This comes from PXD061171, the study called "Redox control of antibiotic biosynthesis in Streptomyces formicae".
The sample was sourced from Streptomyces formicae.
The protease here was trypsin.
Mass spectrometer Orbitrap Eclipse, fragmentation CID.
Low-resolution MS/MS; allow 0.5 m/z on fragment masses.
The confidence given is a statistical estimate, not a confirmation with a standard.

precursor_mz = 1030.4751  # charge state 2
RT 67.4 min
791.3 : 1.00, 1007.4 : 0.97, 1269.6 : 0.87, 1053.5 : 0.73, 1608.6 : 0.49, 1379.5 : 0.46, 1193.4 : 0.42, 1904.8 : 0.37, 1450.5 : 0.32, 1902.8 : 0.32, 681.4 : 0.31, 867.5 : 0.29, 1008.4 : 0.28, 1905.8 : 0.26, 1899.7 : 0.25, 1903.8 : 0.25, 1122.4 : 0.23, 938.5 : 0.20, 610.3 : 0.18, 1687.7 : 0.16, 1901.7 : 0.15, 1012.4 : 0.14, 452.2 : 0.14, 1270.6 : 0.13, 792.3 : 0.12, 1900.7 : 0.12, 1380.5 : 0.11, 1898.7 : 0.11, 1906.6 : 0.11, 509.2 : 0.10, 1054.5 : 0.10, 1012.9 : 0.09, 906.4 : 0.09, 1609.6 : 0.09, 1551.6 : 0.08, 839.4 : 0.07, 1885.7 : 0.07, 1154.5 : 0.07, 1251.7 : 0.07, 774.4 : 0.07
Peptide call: [+304.2071]-FGTAWADTDSNGC[+57.0215]PTR
P(correct): 99%
Taxon: Streptomyces formicae
Measured neutral mass: 2058.936 Da
Peaks accounted for: 452.2 -> b1; 509.2 -> b2; 610.3 -> b3; 681.4 -> b4; 774.4 -> y7-17; 791.3 -> y7; 792.3 -> y7 13C; 839.4 -> a5; 867.5 -> b5; 906.4 -> y8; 938.5 -> b6; 1007.4 -> y9; 1008.4 -> y9 13C; 1053.5 -> b7; 1054.5 -> b7 13C; 1122.4 -> y10; 1154.5 -> b8; 1193.4 -> y11; 1251.7 -> b9-18; 1269.6 -> b9; 1270.6 -> b9 13C; 1379.5 -> y12; 1380.5 -> y12 13C; 1450.5 -> y13; 1551.6 -> y14; 1608.6 -> y15; 1609.6 -> y15 13C; 1687.7 -> b13; 1885.7 -> b15